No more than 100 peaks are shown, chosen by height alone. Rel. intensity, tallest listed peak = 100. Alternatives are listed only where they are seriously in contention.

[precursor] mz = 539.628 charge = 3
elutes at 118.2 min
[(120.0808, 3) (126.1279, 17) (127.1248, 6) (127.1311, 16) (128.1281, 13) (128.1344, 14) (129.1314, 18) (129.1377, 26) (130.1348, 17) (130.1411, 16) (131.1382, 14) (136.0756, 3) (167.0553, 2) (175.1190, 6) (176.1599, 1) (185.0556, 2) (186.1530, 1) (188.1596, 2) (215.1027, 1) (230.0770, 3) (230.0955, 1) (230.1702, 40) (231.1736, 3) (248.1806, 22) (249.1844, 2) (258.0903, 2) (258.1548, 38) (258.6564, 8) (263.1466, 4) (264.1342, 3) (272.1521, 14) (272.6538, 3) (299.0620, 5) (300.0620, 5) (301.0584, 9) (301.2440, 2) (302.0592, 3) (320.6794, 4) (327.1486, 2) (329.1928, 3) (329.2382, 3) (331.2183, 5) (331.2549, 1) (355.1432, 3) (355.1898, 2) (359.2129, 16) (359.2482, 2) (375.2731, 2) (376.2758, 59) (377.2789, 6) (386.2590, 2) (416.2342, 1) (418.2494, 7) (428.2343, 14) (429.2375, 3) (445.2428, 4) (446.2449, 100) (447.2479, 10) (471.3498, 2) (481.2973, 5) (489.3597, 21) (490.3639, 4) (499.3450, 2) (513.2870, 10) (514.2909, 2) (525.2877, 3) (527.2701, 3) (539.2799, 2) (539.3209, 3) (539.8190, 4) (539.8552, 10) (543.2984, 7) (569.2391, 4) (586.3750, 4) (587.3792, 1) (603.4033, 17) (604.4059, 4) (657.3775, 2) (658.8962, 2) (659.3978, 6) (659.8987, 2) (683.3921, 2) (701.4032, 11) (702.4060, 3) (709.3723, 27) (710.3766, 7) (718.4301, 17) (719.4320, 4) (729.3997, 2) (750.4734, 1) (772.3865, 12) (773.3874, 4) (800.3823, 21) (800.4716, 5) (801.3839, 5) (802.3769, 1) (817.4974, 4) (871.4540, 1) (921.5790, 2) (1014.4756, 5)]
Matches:
#1 [+229.1629]-ESPPC[+57.0215]VDNLK[+229.1629]	confident, 99%
Modifications: a TMT 6/10/11-plex tag on the N-terminus, carbamidomethylation on C5 and a TMT 6/10/11-plex tag on K10 | Matched intensity: 69% | Backbone bonds with an ion: 8 of 9 | Source protein: Calcium uptake protein 1, mitochondrial (MICU1, Q9BPX6) | Position in protein: 58-67 | Precursor neutral mass: 1615.862 Da | Cleavage: one end was not made by the enzyme
Matched peaks:
446.2449 → b2
376.2758 → y1
230.1702 → intact tag
129.1377 → tag reporter
489.3597 → y2
800.3823 → b5
129.1314 → tag reporter
130.1348 → tag reporter
603.4033 → y3
126.1279 → tag reporter
718.4301 → y4
359.2129 → b1
127.1311 → tag reporter
130.1411 → tag reporter
428.2343 → b2-H2O
128.1344 → tag reporter
131.1382 → tag reporter
128.1281 → tag reporter
772.3865 → a5
701.4032 → y4-NH3
447.2479 → b2 isotope
543.2984 → b3
418.2494 → a2
377.2789 → y1 isotope
127.1248 → tag reporter
1014.4756 → b7
800.4716 → y5-NH3
801.3839 → b5 isotope
331.2183 → a1
586.3750 → y3-NH3
719.4320 → y4 isotope
817.4974 → y5
773.3874 → a5 isotope
604.4059 → y3 isotope
490.3639 → y2 isotope
569.2391 → int. PPC[+57.0215]VD
525.2877 → b3-H2O
230.0770 → int. DN
231.1736 → intact tag isotope
429.2375 → b2-H2O isotope
355.1432 → int. PPC[+57.0215]
702.4060 → y4-NH3 isotope
258.0903 → int. PC[+57.0215]
471.3498 → y2-H2O
359.2482 → y1-NH3
215.1027 → int. VD
230.0955 → int. PC[+57.0215]-CO
587.3792 → y3-NH3 isotope

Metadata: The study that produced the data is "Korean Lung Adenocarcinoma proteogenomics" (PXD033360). In terms of species, the sample is from Homo sapiens. The sample: material: lung tissue; clinical group: never-smoker lung adenocarcinoma without EGFR or ALK alteration; extract: tryptic peptides, high-pH reversed-phase fraction, global proteome; fraction: 4. Digestion of the proteins employed trypsin. The fragmentation method was HCD, and the measurements were made on Q Exactive.